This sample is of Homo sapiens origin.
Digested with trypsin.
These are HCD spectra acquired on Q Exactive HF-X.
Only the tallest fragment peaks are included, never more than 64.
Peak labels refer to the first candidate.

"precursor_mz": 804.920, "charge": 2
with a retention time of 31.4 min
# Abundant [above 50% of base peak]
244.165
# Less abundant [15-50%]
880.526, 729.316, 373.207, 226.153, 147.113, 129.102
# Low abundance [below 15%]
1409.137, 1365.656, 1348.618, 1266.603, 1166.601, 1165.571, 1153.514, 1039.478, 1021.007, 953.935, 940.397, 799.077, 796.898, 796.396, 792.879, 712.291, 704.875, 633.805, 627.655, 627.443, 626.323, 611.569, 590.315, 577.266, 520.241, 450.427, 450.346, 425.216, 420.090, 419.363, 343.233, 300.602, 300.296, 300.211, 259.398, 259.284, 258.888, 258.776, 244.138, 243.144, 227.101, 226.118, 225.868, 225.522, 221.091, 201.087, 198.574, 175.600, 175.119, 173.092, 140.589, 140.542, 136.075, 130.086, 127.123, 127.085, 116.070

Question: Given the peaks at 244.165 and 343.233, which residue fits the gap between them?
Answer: The separation is 99.068, consistent with valine (V) at residue mass 99.068.

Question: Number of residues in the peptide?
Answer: 15 residues in total.

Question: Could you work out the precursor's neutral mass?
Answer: 1607.825 Da; that is (m/z − 1.00728) times 2.

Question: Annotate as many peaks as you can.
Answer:
y1-18: 129.102
y1-17: 130.086
y1: 147.113
a2: 173.092
b2: 201.087
y2-18: 226.153
int(NK): 243.144
y2: 244.165
y3: 343.233
b4-18: 425.216
b10(2+): 520.241
b11(2+): 577.266
b12(2+): 633.805
y13(2+): 704.875
b7-17: 712.291
b7: 729.316
prec-17(2+): 796.396
prec-17(2+)+i: 796.898
y8: 880.526
b9: 940.397
b10: 1039.478
b11: 1153.514
y11: 1166.601
b12: 1266.603
b13: 1365.656

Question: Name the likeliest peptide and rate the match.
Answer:
1) AENKGNDPNVNIVPK, almost certain, 99%

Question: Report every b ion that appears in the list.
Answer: b2, b7, b9, b10, b11, b12 and b13.

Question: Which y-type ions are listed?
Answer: y1, y2, y3, y8, y11 and y13.

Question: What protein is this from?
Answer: Protein PRRC2C (PRRC2C, Q9Y520), residues 65 to 79.

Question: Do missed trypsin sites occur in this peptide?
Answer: Yes, 1: after K4.